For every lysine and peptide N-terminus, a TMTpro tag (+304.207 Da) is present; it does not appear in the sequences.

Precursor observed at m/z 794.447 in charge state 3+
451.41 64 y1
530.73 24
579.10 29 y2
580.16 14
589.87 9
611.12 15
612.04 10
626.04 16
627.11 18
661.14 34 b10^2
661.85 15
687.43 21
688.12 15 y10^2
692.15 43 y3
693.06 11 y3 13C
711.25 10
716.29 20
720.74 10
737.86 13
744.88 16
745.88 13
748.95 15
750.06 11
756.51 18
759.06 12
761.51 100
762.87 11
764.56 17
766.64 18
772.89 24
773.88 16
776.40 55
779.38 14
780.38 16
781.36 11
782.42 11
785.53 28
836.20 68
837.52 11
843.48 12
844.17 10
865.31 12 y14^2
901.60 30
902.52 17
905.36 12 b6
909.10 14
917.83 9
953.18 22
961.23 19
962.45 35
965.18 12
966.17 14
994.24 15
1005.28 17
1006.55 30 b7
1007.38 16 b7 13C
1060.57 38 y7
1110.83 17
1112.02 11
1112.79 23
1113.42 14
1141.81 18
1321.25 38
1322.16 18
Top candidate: M(+15.99)AEGPVTTDVPASILQK
Reliability: 98%
Formula: C92[13C]14H179N21[15N]4O33S; Monoisotopic mass: 2380.3169 Da; Bonds covered: 7 of 16; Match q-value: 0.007; Precursor neutral mass: 2380.319 Da; Order not fixed by the main ion series: M1-E3, G4-V6, T8-V10, P11-I14

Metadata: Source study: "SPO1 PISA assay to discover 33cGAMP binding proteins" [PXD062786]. Sample source (organism): Bacillus phage SPO1. Experimental condition: material: phage-infected cell lysate; extract: soluble protein after heat treatment (PISA); multiplexed conditions: buffer control, 3′3′-cGAMP 200 µM, 3′3′-cGG 200 µM; heat gradient 48–58 °C. The peptides come from proteins digested with trypsin. Instrument used: Orbitrap Eclipse. Fragmentation used: CID. The fragment scans are low resolution (about ±0.5 m/z).